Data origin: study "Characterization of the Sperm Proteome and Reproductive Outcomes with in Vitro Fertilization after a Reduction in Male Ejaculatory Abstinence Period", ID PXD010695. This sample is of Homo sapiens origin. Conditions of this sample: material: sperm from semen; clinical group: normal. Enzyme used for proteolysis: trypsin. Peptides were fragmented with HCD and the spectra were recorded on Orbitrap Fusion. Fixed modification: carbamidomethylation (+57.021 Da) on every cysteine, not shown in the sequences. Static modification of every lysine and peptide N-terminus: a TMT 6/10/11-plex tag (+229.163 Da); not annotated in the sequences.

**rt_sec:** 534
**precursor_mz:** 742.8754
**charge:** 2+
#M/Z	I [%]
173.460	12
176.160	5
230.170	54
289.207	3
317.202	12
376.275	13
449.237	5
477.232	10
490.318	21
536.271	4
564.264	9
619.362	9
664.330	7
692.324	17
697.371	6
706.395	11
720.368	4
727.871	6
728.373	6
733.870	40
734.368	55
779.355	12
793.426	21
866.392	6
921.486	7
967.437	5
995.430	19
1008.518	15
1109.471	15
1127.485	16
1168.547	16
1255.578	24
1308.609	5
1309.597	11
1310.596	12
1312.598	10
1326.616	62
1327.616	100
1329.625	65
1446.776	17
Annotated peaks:
230.17 whole tag
289.21 a1
317.20 b1
376.28 y1
449.24 a2
477.23 b2
490.32 y2
536.27 a3
564.26 b3
619.36 y3
664.33 a4
692.32 b4
706.40 y4
733.87 parent-H2O++
734.37 parent-NH3++
779.36 b5
793.43 y5
866.39 b6
921.49 y6
967.44 a7
995.43 b7
1008.52 y7
1109.47 b8
1168.55 y8
Putative peptide: SCSQSSENK
Match confidence: 99%
Modified residues: only the fixed ones
Explained intensity: 52%
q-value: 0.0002
Measured neutral mass: 1483.736 Da
Residues whose order the peaks leave open: none